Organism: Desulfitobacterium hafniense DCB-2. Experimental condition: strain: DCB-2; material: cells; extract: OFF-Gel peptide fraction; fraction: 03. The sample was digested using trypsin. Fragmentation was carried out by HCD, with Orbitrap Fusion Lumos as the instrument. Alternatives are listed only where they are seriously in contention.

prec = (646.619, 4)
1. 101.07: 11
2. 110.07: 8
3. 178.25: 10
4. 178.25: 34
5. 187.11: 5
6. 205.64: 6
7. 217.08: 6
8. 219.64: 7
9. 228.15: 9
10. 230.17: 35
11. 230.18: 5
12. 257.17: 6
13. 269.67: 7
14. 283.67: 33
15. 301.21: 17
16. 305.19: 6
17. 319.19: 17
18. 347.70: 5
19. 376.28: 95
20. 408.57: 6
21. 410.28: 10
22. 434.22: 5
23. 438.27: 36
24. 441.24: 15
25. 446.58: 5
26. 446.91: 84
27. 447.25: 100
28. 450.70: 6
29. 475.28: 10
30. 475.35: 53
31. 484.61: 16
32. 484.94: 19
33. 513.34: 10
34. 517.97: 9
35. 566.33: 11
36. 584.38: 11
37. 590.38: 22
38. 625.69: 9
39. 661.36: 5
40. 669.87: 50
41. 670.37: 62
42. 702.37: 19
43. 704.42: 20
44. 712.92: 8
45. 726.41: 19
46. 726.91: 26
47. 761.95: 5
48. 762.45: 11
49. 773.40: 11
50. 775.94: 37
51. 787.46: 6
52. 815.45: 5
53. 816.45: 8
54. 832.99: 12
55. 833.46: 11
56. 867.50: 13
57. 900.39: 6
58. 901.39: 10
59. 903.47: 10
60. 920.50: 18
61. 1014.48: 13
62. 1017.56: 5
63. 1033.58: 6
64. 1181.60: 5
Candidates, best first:
1) [TMT6plex]-AHQAGGDK[TMT6plex]DIVISENDVK[TMT6plex] (0.99)
Monoisotopic mass: 2582.4273 Da; Intensity explained: 75%; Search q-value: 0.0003; Protein's organism: Desulfitobacterium hafniense; Specificity: one end was not made by the enzyme; Residues whose order the peaks leave open: G6-K8
Ion assignments: immonium Q at 101.07, immonium H at 110.07, int(SE) at 217.08, b2++ at 219.64, whole tag at 230.17, b3++ at 283.67, b1 at 301.21, b4++ at 319.19, b5++ at 347.70, y1 at 376.28, b8+++ at 408.57, a2 at 410.28, b2 at 438.27, b9+++ at 446.91, b9+++ iso1 at 447.25, y2 at 475.35, b10+++ at 484.61, b10+++ iso1 at 484.94, b3 at 566.33, y3 at 590.38, b9-NH3++ at 661.36, b9++ at 669.87, b9++ iso1 at 670.37, y4 at 704.42, b10++ at 726.41, b10++ iso1 at 726.91, b11++ at 775.94, y5-H2O at 815.45, y5 at 833.46, b13-NH3++ at 867.50, y6-NH3 at 903.47, y6 at 920.50, y7 at 1033.58